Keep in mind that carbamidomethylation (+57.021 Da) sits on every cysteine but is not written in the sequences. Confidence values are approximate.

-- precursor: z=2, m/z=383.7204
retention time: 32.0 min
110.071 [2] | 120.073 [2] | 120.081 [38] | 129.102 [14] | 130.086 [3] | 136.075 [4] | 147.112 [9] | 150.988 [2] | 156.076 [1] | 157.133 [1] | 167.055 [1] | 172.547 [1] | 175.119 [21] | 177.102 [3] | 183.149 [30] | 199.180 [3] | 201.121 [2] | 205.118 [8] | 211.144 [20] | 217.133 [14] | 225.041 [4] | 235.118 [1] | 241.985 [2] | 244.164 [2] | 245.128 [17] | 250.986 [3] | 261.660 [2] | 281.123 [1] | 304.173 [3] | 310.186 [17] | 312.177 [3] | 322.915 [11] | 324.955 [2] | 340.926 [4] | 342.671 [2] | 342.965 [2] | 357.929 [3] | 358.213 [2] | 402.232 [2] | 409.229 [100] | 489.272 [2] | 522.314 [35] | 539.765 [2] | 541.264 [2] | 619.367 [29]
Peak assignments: y1 175.12, y2 312.18, y3 409.23, y4 522.31, y4^2 261.66, y5 619.37, y5^2 310.19, b2 245.13, b3 358.21, a2 217.13, int. PL-CO 183.15, int. PL 211.14, int. PH 235.12, immonium H 110.07, immonium F 120.08
Best candidate: FPLPHR
Assignment confidence: 0.98
Other candidates: none
PTMs: none | Elemental formula: C37H55N11O7 | Bond coverage: 5 of 5 | Source protein: Large ribosomal subunit protein eL20 (RPL18A, Q02543) | Protein's organism: Homo sapiens | Observed mass: 765.426 Da | Order taken from the database: none

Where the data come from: The sample is from Homo sapiens. For digestion, trypsin was used. The data were collected using HCD fragmentation.